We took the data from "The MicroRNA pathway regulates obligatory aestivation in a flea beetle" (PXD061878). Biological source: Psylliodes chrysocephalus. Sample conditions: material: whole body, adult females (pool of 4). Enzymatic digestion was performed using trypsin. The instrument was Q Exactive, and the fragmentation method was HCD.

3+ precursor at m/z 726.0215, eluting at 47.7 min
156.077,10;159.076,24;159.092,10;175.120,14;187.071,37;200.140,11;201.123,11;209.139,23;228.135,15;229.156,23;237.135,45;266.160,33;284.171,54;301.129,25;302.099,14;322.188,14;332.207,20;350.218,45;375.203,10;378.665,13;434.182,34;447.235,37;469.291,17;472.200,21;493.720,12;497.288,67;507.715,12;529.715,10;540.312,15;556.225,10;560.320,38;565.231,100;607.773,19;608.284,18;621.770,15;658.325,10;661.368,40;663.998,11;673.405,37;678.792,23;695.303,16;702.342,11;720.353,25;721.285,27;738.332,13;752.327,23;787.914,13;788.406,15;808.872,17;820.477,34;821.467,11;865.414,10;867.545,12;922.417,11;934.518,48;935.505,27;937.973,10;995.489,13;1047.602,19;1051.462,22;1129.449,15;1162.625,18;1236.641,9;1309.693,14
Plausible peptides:
* ADDGDKHQFDINFLLYHK 0.99
PTMs: none; Formula: C99H142N26O30; Calculated mass: 2175.0385 Da; Precursor mass error: +1.9 ppm; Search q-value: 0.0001; Protein's organism: Psylliodes chrysocephalus; Neutral mass: 2175.043 Da; Residues whose order the peaks leave open: G4-K6, H7-Q8, H17-K18
Matched peaks:
mz,ion
284.171,y2+
447.235,y3+
560.320,y4+
673.405,y5+
820.477,y6+
934.518,y7+
1047.602,y8+
1162.625,y9+
1309.693,y10+
787.914,y12++
937.973,y15++
995.489,y16++
663.998,y16+++
702.342,y17+++
187.071,b2+
302.099,b3+
434.182,b8++
507.715,b9++
1129.449,b10+
565.231,b10++
621.770,b11++
678.792,b12++
752.327,b13++
808.872,b14++
865.414,b15++
266.160,y2-H2O+
721.285,b7-H2O+
556.225,b10-H2O++
159.076,a2+
720.353,prec-NH3+++
200.140,int. IN-CO
228.135,int. IN
301.129,int. YH
375.203,int. INF